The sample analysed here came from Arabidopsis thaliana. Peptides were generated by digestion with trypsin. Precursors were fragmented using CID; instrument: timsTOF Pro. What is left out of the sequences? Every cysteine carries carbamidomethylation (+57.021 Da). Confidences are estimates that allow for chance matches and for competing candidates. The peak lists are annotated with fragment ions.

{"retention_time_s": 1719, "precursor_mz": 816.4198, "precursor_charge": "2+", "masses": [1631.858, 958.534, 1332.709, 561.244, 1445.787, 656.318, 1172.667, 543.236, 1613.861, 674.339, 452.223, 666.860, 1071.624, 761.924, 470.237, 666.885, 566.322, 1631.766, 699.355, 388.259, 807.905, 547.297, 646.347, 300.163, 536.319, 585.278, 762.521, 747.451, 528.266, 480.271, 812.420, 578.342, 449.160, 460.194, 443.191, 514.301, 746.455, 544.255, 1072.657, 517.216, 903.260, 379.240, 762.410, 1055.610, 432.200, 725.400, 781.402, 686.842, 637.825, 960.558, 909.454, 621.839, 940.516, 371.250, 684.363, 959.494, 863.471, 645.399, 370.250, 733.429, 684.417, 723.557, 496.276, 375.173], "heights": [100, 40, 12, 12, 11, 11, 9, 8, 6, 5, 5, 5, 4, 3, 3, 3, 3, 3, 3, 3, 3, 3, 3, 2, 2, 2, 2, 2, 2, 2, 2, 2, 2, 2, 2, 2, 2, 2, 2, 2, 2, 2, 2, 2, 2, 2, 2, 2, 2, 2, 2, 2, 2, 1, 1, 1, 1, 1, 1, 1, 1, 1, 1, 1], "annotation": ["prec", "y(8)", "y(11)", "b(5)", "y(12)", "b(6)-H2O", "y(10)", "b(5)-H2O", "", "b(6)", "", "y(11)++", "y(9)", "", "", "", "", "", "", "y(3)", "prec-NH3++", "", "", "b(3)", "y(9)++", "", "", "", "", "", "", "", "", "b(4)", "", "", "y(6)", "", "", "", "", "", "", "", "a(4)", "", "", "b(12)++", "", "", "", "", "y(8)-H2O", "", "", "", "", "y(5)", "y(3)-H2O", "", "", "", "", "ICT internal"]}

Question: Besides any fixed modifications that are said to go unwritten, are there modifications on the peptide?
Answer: No, there is none to report.

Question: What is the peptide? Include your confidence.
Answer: ADICTLPDTEKQIK (0.99)

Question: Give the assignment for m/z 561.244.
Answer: Peak at m/z 561.244, assigned b(5): the first 5 residues (ADICT), charge 1+.

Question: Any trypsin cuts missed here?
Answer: Yes, 1; the enzyme did not cut after K11.

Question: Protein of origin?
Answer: Albumin (ALB, P02769, Bos taurus), residues 534 to 547.